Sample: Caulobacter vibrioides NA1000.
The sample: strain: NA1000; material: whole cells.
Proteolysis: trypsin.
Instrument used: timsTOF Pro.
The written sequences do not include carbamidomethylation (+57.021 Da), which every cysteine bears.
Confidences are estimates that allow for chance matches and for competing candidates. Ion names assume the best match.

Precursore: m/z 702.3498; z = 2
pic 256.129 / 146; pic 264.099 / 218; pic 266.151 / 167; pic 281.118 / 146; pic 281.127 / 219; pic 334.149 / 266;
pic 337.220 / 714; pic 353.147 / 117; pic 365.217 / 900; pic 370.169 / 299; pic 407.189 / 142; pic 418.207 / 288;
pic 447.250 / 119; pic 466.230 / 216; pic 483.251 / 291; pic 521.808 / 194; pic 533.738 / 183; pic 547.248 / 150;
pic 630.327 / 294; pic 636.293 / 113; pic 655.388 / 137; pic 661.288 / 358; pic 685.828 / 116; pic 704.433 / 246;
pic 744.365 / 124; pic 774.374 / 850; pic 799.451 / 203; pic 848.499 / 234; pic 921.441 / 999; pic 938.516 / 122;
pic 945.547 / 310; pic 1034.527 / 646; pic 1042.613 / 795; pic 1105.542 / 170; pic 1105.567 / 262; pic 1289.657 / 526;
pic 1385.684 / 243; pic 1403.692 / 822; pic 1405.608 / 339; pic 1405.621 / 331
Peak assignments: 256.13 -> int(PSA), 281.13 -> b3-H2O+, 353.15 -> b4-NH3+, 370.17 -> b4+, 418.21 -> y4+, 466.23 -> b5-NH3+, 483.25 -> b5+, 547.25 -> y5+, 630.33 -> b6+, 661.29 -> y6+, 774.37 -> y7+, 921.44 -> y8+, 1034.53 -> y9+, 1105.57 -> y10+, 1289.66 -> y12+, 1403.69 -> precursor+
Sequence: NPSALFLNEGGER (99%)
Formula: C60H94N18O21 | Calculated mass: 1402.6841 Da | Mass error: +0.7 ppm | Share of listed intensity explained: 50% | Bond coverage: 8 of 12 | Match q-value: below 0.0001 | From protein: DNA repair protein RadA (radA, A0A0H3C7A4) | Organism: Caulobacter vibrioides | Measured neutral mass: 1402.685 Da